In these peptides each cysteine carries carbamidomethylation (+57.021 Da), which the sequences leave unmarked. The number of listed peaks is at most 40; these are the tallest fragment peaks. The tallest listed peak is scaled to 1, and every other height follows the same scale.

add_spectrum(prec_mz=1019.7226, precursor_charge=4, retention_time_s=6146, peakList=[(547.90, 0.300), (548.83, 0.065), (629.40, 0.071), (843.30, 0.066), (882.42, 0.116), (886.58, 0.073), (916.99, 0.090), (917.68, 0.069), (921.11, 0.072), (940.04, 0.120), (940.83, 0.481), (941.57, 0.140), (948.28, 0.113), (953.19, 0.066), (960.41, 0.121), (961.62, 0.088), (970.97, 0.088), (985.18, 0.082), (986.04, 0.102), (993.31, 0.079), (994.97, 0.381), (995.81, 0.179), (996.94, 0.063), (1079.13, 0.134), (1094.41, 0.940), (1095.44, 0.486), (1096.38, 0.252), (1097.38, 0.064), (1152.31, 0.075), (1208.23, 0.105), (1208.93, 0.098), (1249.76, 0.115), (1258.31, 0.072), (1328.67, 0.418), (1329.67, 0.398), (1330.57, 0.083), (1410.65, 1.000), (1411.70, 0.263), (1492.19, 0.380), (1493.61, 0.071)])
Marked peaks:
mz,ion
882.42,y8+
1094.41,y10+
547.90,y10++
629.40,y11++
1079.13,y19++
916.99,b14++
960.41,b15++
1208.23,b20++
1328.67,b22++
1095.44,y10+ 13C
Interpretation: REYLLACDFYEDQESPVADLLQYYPDPDPEISPK
Confidence in the match: 0.60
Observed mass: 4074.861 Da

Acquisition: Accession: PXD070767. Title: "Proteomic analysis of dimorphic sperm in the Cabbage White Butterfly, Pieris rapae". Source organism: Pieris rapae rapae. Sample conditions: health: wild-caught adult male. Enzyme used for proteolysis: trypsin. Acquisition: CID on Orbitrap Fusion Lumos. Expect fragment mass errors of up to 0.5 m/z.